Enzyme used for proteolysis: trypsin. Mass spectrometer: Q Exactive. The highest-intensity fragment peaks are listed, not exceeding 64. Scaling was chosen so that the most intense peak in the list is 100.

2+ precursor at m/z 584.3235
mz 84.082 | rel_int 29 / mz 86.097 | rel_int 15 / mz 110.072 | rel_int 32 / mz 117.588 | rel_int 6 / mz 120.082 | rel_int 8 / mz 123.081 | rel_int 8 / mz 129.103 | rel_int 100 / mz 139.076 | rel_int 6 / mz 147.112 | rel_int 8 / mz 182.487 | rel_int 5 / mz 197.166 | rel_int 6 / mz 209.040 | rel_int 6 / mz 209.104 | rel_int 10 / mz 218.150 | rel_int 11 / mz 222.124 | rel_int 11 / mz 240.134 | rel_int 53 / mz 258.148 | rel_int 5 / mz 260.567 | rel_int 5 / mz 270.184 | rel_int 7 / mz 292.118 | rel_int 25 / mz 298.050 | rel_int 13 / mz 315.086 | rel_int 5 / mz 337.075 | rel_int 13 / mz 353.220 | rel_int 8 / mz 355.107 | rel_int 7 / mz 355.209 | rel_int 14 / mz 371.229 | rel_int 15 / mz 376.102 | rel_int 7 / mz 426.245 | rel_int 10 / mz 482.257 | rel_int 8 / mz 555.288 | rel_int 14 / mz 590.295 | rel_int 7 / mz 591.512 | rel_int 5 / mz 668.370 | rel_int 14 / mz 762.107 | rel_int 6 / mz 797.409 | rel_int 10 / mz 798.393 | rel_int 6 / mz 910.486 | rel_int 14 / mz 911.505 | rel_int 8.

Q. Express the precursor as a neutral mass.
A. It comes to 1166.632 Da, via (m/z − 1.00728) × 2.

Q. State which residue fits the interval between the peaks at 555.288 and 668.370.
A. The step is 113.082; leucine or isoleucine (L/I) has residue mass 113.084 and matches it.

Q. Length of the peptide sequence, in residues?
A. Length: 10 residues.

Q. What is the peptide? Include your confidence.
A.
1. EKLEIEAHAK (confident, 99%)

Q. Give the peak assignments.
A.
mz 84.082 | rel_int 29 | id K-NH3 immonium / mz 86.097 | rel_int 15 | id L/I immonium / mz 110.072 | rel_int 32 | id H immonium / mz 117.588 | rel_int 6 | id ? / mz 120.082 | rel_int 8 | id ? / mz 123.081 | rel_int 8 | id ? / mz 129.103 | rel_int 100 | id y1-H2O / mz 139.076 | rel_int 6 | id ? / mz 147.112 | rel_int 8 | id y1 / mz 182.487 | rel_int 5 | id ? / mz 197.166 | rel_int 6 | id ? / mz 209.040 | rel_int 6 | id ? / mz 209.104 | rel_int 10 | id internal AH / mz 218.150 | rel_int 11 | id y2 / mz 222.124 | rel_int 11 | id ? / mz 240.134 | rel_int 53 | id b2-H2O / mz 258.148 | rel_int 5 | id b2 / mz 260.567 | rel_int 5 | id ? / mz 270.184 | rel_int 7 | id ? / mz 292.118 | rel_int 25 | id ? / mz 298.050 | rel_int 13 | id ? / mz 315.086 | rel_int 5 | id ? / mz 337.075 | rel_int 13 | id ? / mz 353.220 | rel_int 8 | id b3-H2O / mz 355.107 | rel_int 7 | id ? / mz 355.209 | rel_int 14 | id y3 / mz 371.229 | rel_int 15 | id b3 / mz 376.102 | rel_int 7 | id ? / mz 426.245 | rel_int 10 | id y4 / mz 482.257 | rel_int 8 | id b4-H2O / mz 555.288 | rel_int 14 | id y5 / mz 590.295 | rel_int 7 | id ? / mz 591.512 | rel_int 5 | id ? / mz 668.370 | rel_int 14 | id y6 / mz 762.107 | rel_int 6 | id ? / mz 797.409 | rel_int 10 | id y7 / mz 798.393 | rel_int 6 | id ? / mz 910.486 | rel_int 14 | id y8 / mz 911.505 | rel_int 8 | id ?.